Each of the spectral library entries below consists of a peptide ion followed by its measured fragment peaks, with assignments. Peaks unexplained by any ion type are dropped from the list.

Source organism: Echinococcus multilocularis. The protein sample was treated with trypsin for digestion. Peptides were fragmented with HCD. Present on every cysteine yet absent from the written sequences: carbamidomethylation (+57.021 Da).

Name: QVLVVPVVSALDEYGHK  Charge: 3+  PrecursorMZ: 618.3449
129.1023;48 (y1-H2O), 130.0862;14 (y1-NH3), 131.0815;10 (SA-CO internal), 136.0759;24 (imm Y), 147.1129;25 (y1)
159.0768;8 (SA internal), 159.1129;9 (VS-CO internal), 169.0973;14 (VS-H2O internal), 169.1336;88 (VP-CO internal), 171.1494;19 (VV-CO internal)
185.1652;31 (VL-CO internal), 187.1080;9 (VS internal), 195.0876;13 (GH internal), 197.1284;100 (VP internal), 199.1430;9 (VV internal)
200.1393;74 (a2), 210.1233;15 (b2-H2O), 211.1065;6 (b2-NH3), 213.1596;38 (VL internal), 228.1335;24 (b2)
266.1610;15 (y2-H2O), 284.1695;23 (y2), 296.1978;35 (VVP internal), 312.2285;17 (VLV internal), 323.2079;13 (b3-H2O)
324.1907;32 (b3-NH3), 341.1893;12 (y3), 383.2304;9 (PVVS internal), 395.2674;26 (VVPV internal), 422.2754;35 (b4-H2O)
423.2583;28 (b4-NH3), 440.2877;23 (b4), 504.2570;26 (y4), 510.2433;13 (y9^2), 521.3442;73 (b5-H2O)
539.3553;28 (b5), 615.2866;10 (y5-H2O), 633.2997;21 (y5), 636.4066;14 (b6), 657.8337;21 (y12^2)
707.3741;8 (y13^2), 717.4643;26 (b7-H2O), 730.3235;6 (y6-H2O), 735.4781;9 (b7), 748.3275;52 (y6)
843.4028;8 (y7-H2O), 861.4072;42 (y7), 932.4395;25 (y8), 1001.4698;17 (y9-H2O), 1019.4772;93 (y9)
1100.5365;8 (y10-H2O), 1118.5488;62 (y10), 1217.6178;7 (y11), 1314.6670;23 (y12)
Confidence: 99%